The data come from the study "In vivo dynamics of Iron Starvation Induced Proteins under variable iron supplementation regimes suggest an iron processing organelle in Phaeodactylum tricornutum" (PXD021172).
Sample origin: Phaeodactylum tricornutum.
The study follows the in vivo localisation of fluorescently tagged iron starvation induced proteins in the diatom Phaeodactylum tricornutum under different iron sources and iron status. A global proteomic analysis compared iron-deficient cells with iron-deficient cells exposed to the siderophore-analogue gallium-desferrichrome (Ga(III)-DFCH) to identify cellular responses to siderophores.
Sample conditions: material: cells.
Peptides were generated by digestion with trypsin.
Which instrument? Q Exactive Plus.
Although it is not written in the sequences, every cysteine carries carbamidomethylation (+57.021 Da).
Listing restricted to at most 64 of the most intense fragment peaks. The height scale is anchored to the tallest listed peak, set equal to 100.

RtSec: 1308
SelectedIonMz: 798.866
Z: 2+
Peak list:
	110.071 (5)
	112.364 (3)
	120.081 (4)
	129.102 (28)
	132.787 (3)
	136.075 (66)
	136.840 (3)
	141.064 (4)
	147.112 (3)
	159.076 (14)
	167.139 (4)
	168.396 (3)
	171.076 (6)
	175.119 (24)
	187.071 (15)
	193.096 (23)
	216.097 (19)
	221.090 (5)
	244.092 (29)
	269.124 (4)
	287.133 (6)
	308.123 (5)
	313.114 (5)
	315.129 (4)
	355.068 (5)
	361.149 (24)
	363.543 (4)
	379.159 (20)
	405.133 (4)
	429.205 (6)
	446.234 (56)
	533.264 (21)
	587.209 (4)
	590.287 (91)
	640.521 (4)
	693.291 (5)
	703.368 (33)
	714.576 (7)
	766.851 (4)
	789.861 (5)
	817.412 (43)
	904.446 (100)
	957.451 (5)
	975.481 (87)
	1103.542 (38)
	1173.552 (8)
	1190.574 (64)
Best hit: ADGYSQASNLGSP(+15.99)SAR - moderate
Observed mass: 1595.717 Da
Peak labels: 136.075 is imm(Y), 159.076 is a2, 175.119 is y1, 187.071 is b2, 193.096 is internal-GY-CO, 216.097 is a3, 221.090 is internal-GY, 244.092 is b3, 269.124 is internal-SQA-H2O, 287.133 is internal-SQA, 308.123 is internal-GYS, 361.149 is internal-YSQ-H2O, 379.159 is internal-YSQ, 429.205 is y4-NH3, 446.234 is y4, 533.264 is y5, 590.287 is y6, 703.368 is y7, 789.861 is prec-H2O^2+, 817.412 is y8, 904.446 is y9, 975.481 is y10, 1103.542 is y11, 1173.552 is y12-NH3, 1190.574 is y12